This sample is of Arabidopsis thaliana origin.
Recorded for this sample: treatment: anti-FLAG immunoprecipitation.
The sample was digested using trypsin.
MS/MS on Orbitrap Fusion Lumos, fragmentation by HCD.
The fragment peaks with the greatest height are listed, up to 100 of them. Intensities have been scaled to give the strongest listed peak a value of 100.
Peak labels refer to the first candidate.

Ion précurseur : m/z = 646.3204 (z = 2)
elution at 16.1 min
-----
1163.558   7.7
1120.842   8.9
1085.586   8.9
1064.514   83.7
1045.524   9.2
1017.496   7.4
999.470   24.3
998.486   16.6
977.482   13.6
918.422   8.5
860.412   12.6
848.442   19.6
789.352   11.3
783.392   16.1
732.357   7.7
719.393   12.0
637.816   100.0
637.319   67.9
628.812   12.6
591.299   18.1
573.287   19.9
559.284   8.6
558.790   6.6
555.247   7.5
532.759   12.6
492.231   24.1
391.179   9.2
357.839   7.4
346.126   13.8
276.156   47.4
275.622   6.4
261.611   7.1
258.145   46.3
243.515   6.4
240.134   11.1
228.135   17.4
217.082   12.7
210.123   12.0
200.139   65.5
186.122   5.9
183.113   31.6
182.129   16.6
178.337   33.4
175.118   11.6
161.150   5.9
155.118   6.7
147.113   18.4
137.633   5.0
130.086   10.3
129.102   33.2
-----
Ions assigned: 147.113: y1 +K | 276.156: y2 +E | 391.179: y3 +D | 492.231: y4 +T | 591.299: y5 +V | 719.393: y6 +K | 848.442: y7 +E | 977.482: y8 +E | 1064.514: y9 +S | 532.759: y9++ | 228.135: b2 +QV | 129.102: y1-H2O | 130.086: y1-NH3 | 258.145: y2-H2O | 573.287: y5-H2O | 210.123: b2-H2O | 555.247: b5-H2O | 783.392: b7-NH3 | 998.486: b9-H2O | 999.470: b9-NH3 | 200.139: a2 | 637.319: precursor-H2O++ | 637.816: precursor-NH3++ | 217.082: internal-SE | 346.126: internal-SEE
Peptide call: QVSEEKVTDEK
Estimated confidence: firm
Modified residues: none
Elemental formula: C53H90N14O23
Calculated mass: 1290.6303 Da
Error: -3.2 ppm
Cleavages seen: 9 of 10
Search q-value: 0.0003
Observed mass: 1290.626 Da
Order taken from the database: Q1-V2